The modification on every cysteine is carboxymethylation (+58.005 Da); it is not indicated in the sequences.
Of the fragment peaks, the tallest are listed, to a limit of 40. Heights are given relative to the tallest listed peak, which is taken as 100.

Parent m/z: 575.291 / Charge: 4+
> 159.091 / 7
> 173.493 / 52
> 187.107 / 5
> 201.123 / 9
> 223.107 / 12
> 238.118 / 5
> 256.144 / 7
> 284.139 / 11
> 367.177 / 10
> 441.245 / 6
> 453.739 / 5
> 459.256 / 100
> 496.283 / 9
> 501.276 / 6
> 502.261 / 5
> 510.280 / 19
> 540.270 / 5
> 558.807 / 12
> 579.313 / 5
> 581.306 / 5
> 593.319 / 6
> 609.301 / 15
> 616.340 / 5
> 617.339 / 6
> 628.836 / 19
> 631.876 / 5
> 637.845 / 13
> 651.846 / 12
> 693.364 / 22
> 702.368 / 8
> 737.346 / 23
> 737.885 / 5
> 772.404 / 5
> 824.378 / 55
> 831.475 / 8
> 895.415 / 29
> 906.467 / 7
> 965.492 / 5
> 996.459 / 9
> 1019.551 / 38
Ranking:
1. DIKHDPSLLPWTASYDPGSAK, 90%
Modifications: none
Monoisotopic mass: 2297.1328 Da
Cleavages seen: 9 of 20
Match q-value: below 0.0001
Observed mass: 2297.135 Da
Stretches of unproven order: D1-D5, P6-L8, Y15-D16, P17-K21
Fragment ions:
> 159.091 / 7 (W immonium)
> 173.493 / 52 (none)
> 187.107 / 5 (none)
> 201.123 / 9 (a2)
> 223.107 / 12 (none)
> 238.118 / 5 (none)
> 256.144 / 7 (PW-CO internal)
> 284.139 / 11 (PW internal)
> 367.177 / 10 (none)
> 441.245 / 6 (y5-H2O)
> 453.739 / 5 (b8^2)
> 459.256 / 100 (y5)
> 496.283 / 9 (none)
> 501.276 / 6 (b9-H2O^2)
> 502.261 / 5 (none)
> 510.280 / 19 (b9^2)
> 540.270 / 5 (none)
> 558.807 / 12 (b10^2)
> 579.313 / 5 (none)
> 581.306 / 5 (a5)
> 593.319 / 6 (none)
> 609.301 / 15 (b5)
> 616.340 / 5 (none)
> 617.339 / 6 (none)
> 628.836 / 19 (none)
> 631.876 / 5 (none)
> 637.845 / 13 (none)
> 651.846 / 12 (b11^2)
> 693.364 / 22 (b12-H2O^2)
> 702.368 / 8 (b12^2)
> 737.346 / 23 (y7)
> 737.885 / 5 (b13^2)
> 772.404 / 5 (b14-H2O^2)
> 824.378 / 55 (y8)
> 831.475 / 8 (none)
> 895.415 / 29 (y9)
> 906.467 / 7 (b8)
> 965.492 / 5 (none)
> 996.459 / 9 (y10)
> 1019.551 / 38 (b9)

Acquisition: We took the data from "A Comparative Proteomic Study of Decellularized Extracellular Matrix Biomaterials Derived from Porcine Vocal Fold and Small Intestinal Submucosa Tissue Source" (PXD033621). The material is from Sus scrofa. Sample conditions: material: vocal fold; treatment: native (not decellularized). Digested with trypsin. The mass spectrometer was Orbitrap Fusion.